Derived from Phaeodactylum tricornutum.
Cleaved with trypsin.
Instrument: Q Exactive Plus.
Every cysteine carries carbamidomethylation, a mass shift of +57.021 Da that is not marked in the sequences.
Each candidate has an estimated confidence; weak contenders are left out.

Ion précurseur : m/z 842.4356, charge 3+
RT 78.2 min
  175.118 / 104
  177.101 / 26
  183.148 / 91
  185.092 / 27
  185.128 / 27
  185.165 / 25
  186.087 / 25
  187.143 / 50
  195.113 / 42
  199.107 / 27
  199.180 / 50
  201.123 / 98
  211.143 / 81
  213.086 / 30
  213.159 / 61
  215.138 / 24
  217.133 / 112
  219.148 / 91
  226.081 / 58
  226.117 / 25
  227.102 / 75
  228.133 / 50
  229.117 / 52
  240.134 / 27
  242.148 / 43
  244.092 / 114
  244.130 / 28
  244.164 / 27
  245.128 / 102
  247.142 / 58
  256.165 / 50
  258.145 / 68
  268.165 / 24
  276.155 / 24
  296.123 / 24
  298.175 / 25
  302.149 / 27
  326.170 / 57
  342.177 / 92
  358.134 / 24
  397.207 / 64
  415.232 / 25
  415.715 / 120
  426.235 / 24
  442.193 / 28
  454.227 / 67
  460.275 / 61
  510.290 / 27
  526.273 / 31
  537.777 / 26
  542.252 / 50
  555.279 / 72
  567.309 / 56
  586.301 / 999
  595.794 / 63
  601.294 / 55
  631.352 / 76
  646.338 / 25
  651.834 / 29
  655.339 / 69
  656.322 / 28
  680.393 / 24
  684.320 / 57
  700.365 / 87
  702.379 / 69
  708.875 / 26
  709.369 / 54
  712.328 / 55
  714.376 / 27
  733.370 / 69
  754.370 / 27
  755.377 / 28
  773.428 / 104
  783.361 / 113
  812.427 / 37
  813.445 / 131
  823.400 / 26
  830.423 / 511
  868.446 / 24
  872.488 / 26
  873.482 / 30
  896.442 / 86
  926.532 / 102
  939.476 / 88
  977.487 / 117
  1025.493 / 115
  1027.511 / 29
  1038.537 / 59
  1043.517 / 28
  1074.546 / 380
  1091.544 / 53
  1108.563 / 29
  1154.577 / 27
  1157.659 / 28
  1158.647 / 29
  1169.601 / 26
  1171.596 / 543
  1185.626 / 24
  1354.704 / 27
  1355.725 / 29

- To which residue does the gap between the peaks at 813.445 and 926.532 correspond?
  For a gap of 113.087, the match is leucine or isoleucine (L/I), with residue mass 113.084.

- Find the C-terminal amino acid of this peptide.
  That is lysine (K).

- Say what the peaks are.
  276.155 y2 | 460.275 y4 | 646.338 y6 | 733.370 y7 | 830.423 y8 | 415.715 y8++ | 977.487 y9 | 1074.546 y10 | 537.777 y10++ | 1171.596 y11 | 586.301 y11++ | 247.142 b2 | 700.365 b7 | 813.445 b8 | 926.532 b9 | 1354.704 b13 | 258.145 y2-H2O | 1154.577 y11-NH3 | 219.148 a2 | 183.148 PL-CO internal | 185.092 PS internal | 185.128 AL internal | 186.087 NA internal | 195.113 PP internal | 211.143 PL internal | 217.133 PF-CO internal | 226.081 NE-H2O internal | 228.133 IN internal | 244.092 NE internal | 245.128 PF internal | 268.165 GPL internal | 302.149 FGP internal | 358.134 NEN internal | 397.207 PLGE internal | 415.232 FGPL internal | 442.193 PSGEA internal | 510.290 PLGEI internal | 555.279 PSGEAL internal

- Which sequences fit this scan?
  1) VFGPLGEIINENAPPFPSGEALEK 99%

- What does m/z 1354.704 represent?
  That's b13 at m/z 1354.704, in other words the first 13 residues (VFGPLGEIINENA), charge 1+.

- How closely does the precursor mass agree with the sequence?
  The m/z should be 842.4356 in theory, so the error is 0.0 ppm.